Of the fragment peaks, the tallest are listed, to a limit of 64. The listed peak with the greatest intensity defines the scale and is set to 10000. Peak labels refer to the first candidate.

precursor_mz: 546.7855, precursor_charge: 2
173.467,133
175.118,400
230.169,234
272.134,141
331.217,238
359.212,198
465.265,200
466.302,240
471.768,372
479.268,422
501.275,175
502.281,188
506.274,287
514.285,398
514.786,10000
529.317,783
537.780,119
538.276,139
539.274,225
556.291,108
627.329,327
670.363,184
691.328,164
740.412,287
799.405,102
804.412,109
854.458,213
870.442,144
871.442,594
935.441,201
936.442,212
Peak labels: 175.118 is y1, 230.169 is intact tag, 272.134 is y2-NH3, 331.217 is a1, 359.212 is b1, 514.786 is precursor-CH4SO²⁺, 537.780 is precursor-H2O²⁺, 538.276 is precursor-NH3²⁺, 556.291 is b3-CH4SO, 627.329 is b4-CH4SO, 670.363 is y6-CH4SO, 691.328 is b4, 740.412 is b5-CH4SO, 804.412 is b5, 854.458 is b6-CH4SO
Peptide: (tmt)-EM(ox)NALNR - very likely
Chemical formula: C41[13C]4H78N13[15N]O15S; Share of listed intensity explained: 73%; Protein: Mannan endo-1,4-beta-mannosidase A (CTHT_0000550, G0RYT9); Position in protein: 405-411; Taxon: Chaetomium thermophilum

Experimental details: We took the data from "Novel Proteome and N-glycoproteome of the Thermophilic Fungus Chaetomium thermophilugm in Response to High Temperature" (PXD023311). Origin (species): Thermochaetoides thermophila. Experimental condition: strain: CGMCC 3.17990; material: mycelium; medium: CCM medium; time: 3 days growth; temperature: 30, 50 and 55 °C mixed in one TMT set; fraction: 9. The digesting enzyme was trypsin. MS/MS on Q Exactive Plus, fragmentation by HCD.